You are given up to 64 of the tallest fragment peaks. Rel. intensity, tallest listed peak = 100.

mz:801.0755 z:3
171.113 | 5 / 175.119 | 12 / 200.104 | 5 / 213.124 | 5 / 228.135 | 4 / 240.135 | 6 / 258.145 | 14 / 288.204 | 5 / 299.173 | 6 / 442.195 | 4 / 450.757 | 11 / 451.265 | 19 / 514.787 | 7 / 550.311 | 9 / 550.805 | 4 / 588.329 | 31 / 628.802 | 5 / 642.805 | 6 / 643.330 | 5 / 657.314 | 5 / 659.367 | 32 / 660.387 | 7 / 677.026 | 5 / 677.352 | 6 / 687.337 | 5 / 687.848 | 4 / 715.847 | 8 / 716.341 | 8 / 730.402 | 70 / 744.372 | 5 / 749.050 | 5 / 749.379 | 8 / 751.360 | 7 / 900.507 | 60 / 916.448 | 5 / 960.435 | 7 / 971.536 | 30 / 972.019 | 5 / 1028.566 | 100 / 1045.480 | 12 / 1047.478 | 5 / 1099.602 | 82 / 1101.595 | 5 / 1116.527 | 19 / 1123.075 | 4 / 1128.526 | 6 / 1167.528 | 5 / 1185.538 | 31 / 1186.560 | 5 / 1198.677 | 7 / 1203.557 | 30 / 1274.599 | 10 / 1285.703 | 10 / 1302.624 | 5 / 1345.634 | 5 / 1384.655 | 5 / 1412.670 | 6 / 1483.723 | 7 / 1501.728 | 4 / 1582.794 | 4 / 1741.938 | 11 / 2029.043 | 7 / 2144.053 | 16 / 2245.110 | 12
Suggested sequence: GVTN(deam)SAEKQEASVAGAVAAAHYIR
Certainty: favoured
Competing matches: GVTNSAEKQ(deam)EASVAGAVAAAHYIR [outside chance]
The doubt is over which residue is modified.
Measured neutral mass: 2400.205 Da
Assignments for the first candidate: internal VA (171.11) | y1 (175.12) | internal AGA (200.10) | internal VAG (228.14) | b3-H2O (240.14) | b3 (258.15) | y2 (288.20) | internal VAGA (299.17) | b5-H2O (442.20) | y8(2+) (450.76) | y3 (451.27) | y10(2+) (514.79) | y11(2+) (550.31) | y4 (588.33) | b13-H2O(2+) (642.81) | y5 (659.37) | b14(2+) (687.34) | b15(2+) (715.85) | y6 (730.40) | y22(3+) (749.05) | y22(3+) 13C (749.38) | b16(2+) (751.36) | y8 (900.51) | b9 (916.45) | y9 (971.54) | y10 (1028.57) | b10 (1045.48) | y11 (1099.60) | b11 (1116.53) | y22(2+) (1123.08) | b12-H2O (1185.54) | y12 (1198.68) | b12 (1203.56) | y13 (1285.70) | b13 (1302.62) | b15-H2O (1412.67) | b16-H2O (1483.72) | b16 (1501.73) | b17-H2O (1582.79) | y17 (1741.94) | y20 (2029.04) | y21 (2144.05) | y22 (2245.11)

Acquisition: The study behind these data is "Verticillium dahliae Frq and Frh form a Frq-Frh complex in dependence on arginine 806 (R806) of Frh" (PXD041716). The sample was sourced from Verticillium dahliae JR2. Recorded for this sample: strain: JR2; material: mycelium; medium: simulated xylem medium; time: 2 days; extract: GFP pull-down eluate. Protease: trypsin. Instrument = Q Exactive HF. Charge deconvolution was applied to those fragments whose charge was readable.